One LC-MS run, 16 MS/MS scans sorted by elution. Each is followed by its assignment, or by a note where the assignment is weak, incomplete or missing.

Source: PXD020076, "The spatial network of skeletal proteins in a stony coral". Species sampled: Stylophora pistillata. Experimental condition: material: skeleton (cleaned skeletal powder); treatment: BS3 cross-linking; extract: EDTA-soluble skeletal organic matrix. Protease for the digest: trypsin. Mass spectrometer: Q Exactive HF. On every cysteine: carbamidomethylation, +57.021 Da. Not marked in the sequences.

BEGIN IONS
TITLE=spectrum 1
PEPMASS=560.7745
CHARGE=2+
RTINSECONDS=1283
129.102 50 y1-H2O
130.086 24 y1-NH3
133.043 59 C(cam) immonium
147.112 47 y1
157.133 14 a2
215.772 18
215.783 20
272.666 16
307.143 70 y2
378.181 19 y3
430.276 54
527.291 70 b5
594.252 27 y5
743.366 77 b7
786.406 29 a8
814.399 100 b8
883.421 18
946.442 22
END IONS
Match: ALARN(+0.98)SEACK
Confidence in the match: strong
Error: +0.2 ppm; Matched intensity: 80%; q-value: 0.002; Taxon: Stylophora pistillata; Observed mass: 1119.534 Da

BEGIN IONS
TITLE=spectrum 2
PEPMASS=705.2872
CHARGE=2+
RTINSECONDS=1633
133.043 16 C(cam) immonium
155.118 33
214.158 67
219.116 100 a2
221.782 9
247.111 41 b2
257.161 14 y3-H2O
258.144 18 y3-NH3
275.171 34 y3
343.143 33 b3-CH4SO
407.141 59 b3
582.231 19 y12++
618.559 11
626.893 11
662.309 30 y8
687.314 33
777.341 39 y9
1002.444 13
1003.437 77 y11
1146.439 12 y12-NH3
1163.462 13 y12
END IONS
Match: M(+15.99)VCPEN(+0.98)GGTGN(+0.98)GAK
Confidence in the match: strong
Error: -0.0 ppm; Matched intensity: 74%; Taxon: Stylophora pistillata; Observed mass: 1408.560 Da

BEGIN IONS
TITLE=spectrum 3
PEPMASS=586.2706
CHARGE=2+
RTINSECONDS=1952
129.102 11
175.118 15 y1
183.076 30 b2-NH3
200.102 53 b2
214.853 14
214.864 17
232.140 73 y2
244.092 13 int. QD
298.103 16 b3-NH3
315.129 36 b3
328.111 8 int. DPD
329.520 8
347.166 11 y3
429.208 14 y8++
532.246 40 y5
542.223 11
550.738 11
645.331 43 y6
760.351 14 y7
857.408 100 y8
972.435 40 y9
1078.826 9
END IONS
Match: AQDPDIGQN(+0.98)GR
Confidence in the match: very strong
Error: +0.1 ppm; Matched intensity: 86%; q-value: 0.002; Observed mass: 1170.527 Da

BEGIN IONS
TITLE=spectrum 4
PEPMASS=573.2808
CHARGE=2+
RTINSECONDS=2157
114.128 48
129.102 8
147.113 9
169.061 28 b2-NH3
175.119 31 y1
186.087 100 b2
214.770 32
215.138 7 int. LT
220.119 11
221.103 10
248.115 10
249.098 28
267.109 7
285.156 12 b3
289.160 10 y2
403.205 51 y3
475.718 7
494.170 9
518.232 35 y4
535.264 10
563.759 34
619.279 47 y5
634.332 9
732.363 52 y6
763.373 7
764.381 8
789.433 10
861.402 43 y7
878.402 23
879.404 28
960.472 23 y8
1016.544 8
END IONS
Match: GQVELTN(+0.98)NNR
Confidence in the match: strong
Error: -0.2 ppm; Matched intensity: 58%; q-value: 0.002; Taxon: Stylophora pistillata; Observed mass: 1144.547 Da

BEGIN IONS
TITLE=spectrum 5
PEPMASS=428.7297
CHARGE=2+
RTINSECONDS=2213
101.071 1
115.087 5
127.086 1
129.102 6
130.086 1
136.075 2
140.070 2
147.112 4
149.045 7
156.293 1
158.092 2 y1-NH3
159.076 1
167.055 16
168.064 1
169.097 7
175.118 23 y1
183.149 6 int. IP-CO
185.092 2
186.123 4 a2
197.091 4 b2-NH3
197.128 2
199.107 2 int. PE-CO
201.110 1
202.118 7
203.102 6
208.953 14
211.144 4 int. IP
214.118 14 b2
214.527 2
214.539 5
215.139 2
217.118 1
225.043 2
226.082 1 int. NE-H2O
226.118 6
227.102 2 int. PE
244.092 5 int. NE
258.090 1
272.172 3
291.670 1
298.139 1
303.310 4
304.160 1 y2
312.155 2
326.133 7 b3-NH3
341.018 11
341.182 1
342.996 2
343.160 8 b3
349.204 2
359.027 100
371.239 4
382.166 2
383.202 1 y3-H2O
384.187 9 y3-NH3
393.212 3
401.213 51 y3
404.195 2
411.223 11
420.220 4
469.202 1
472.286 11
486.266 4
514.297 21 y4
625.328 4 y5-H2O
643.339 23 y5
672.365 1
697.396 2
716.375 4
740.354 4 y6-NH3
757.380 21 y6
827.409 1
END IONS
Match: VNEIPER
Confidence in the match: very strong
Error: -0.2 ppm; Matched intensity: 43%; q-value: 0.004; Taxon: Stylophora pistillata; Observed mass: 855.445 Da

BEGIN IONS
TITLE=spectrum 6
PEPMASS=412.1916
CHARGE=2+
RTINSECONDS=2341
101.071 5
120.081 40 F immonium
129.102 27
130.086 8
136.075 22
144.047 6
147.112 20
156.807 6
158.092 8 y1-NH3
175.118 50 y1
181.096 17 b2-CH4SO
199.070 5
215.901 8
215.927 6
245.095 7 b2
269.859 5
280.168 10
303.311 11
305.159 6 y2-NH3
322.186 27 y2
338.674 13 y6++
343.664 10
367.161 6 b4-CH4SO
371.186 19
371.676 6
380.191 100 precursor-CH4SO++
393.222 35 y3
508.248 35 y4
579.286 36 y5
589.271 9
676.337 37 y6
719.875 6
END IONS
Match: M(+15.99)PAN(+0.98)AFR
Confidence in the match: very strong
Error: -0.9 ppm; Matched intensity: 69%; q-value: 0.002; Taxon: Stylophora pistillata; Observed mass: 822.369 Da

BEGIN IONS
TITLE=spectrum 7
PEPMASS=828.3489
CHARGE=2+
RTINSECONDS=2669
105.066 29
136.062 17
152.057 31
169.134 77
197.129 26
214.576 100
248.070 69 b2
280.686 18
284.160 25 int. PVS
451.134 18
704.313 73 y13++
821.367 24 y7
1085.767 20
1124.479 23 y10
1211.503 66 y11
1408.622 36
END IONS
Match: SCPVSSESGCISCPK with an M+1 precursor
Confidence in the match: strong
Matched intensity: 43%; Taxon: Stylophora pistillata; Observed mass: 1654.683 Da (M+1 peak)

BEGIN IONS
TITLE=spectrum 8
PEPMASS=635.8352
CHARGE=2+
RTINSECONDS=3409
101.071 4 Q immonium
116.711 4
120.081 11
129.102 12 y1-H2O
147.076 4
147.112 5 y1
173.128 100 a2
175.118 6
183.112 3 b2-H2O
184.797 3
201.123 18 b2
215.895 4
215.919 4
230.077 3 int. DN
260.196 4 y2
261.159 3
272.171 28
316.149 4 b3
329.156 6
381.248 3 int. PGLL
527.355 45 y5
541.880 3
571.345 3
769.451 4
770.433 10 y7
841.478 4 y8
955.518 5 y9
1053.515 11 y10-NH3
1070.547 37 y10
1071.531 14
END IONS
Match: TVDNAN(+0.98)QPGLLK
Confidence in the match: moderate
Other contenders: TVDNANQ(+0.98)PGLLK, very weak
Taxon: Stylophora pistillata; Observed mass: 1269.656 Da

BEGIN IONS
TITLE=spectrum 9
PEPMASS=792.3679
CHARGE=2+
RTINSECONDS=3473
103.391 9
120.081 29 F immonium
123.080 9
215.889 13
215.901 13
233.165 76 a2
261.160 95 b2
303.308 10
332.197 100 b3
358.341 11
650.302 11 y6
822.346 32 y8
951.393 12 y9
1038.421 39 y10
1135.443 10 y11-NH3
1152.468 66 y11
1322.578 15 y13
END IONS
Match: LFAVNSEGDSEADTK with an M+1 precursor
Confidence in the match: very strong
Matched intensity: 88%; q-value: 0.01; Taxon: Stylophora pistillata; Observed mass: 1582.721 Da (M+1 peak)

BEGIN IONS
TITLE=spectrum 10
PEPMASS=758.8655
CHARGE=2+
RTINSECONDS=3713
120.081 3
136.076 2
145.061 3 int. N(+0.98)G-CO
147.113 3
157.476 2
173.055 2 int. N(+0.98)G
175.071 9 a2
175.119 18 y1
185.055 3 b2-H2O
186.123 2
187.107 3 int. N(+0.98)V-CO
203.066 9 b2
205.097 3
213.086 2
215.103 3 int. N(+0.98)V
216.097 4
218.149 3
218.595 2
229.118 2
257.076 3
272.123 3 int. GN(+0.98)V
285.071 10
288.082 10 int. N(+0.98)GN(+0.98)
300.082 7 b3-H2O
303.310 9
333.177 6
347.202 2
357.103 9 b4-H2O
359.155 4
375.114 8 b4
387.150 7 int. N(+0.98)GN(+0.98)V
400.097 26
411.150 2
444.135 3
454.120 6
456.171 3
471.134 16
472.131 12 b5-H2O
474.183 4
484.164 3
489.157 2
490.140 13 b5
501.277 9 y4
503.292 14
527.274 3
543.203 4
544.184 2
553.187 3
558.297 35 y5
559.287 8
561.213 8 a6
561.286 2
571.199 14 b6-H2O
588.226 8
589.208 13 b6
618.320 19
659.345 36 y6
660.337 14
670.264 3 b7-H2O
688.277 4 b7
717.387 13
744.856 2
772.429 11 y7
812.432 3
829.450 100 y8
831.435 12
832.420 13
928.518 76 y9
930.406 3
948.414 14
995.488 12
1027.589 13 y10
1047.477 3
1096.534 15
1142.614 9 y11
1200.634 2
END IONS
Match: DSN(+0.98)GN(+0.98)VVGLTGPTQR
Confidence in the match: very strong
Error: -0.0 ppm; Matched intensity: 60%; Taxon: Stylophora pistillata; Observed mass: 1515.716 Da

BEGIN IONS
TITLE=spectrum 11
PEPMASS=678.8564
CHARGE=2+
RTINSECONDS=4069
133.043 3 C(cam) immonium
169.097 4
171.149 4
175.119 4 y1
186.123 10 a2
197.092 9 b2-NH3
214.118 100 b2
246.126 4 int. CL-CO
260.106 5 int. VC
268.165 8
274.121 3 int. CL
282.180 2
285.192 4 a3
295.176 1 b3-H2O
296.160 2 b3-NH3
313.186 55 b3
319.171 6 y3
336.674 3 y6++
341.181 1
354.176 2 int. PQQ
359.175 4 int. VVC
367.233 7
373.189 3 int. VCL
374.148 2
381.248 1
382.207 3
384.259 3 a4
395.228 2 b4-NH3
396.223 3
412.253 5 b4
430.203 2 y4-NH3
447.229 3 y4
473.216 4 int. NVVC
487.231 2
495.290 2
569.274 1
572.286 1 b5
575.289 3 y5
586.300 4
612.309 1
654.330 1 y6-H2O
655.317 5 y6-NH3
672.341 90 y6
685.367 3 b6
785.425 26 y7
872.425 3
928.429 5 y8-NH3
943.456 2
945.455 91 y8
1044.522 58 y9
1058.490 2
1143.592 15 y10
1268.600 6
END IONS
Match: VNVVCLPQQGSR
Confidence in the match: moderate
Observed mass: 1355.698 Da

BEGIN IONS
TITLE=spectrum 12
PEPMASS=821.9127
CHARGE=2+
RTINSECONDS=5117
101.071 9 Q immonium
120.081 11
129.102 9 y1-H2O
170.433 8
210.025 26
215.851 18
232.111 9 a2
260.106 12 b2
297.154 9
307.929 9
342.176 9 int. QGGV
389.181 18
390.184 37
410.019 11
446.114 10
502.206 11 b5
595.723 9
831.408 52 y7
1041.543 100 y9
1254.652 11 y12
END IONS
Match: VCQGGVPLPEEIESK with an M+1 precursor
Confidence in the match: strong
Matched intensity: 57%; Taxon: Stylophora pistillata; Observed mass: 1641.811 Da (M+1 peak)

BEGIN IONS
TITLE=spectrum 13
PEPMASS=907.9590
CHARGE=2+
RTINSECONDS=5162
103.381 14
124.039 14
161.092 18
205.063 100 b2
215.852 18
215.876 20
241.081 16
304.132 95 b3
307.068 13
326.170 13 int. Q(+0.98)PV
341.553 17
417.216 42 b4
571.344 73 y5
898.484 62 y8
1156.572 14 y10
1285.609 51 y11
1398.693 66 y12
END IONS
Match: GM(+15.99)VILEEEPTQ(+0.98)PVEVK
Confidence in the match: strong
Error: +0.8 ppm; Matched intensity: 80%; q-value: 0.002; Taxon: Stylophora pistillata; Observed mass: 1813.903 Da

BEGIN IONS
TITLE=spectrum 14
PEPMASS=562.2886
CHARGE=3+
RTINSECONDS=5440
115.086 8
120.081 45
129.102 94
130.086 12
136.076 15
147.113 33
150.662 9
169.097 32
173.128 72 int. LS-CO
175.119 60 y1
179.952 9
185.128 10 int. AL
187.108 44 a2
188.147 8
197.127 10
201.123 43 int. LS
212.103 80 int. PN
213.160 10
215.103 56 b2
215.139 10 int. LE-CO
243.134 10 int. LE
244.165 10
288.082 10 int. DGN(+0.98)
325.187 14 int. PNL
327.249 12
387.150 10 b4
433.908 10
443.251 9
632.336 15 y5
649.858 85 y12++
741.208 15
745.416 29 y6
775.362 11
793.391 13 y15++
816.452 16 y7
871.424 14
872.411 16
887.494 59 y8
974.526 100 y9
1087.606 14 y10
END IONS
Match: VDGN(+0.98)PNLSAALEEAKR
Confidence in the match: strong
Error: +0.7 ppm; Matched intensity: 66%; Taxon: Stylophora pistillata; Observed mass: 1683.844 Da

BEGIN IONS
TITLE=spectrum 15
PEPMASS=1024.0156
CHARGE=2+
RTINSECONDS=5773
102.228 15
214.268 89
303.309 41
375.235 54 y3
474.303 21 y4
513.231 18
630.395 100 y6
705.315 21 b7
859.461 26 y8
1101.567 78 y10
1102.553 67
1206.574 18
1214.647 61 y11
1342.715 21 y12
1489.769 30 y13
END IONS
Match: LSGDNAFQINQNN(+0.98)GVVSLR
Confidence in the match: strong
Error: +1.8 ppm; Matched intensity: 62%; Taxon: Stylophora pistillata; Observed mass: 2046.017 Da

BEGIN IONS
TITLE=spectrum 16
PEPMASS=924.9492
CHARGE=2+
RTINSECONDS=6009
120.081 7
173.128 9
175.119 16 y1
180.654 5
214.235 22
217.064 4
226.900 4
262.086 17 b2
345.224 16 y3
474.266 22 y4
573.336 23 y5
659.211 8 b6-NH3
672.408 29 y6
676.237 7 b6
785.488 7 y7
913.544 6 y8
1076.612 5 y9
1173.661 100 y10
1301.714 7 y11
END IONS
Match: M(+15.99)NN(+0.98)GNQPYQIVVEAVR
Confidence in the match: moderate
Other contenders: M(+15.99)NNGN(+0.98)QPYQIVVEAVR, very weak
Taxon: Stylophora pistillata; Observed mass: 1847.884 Da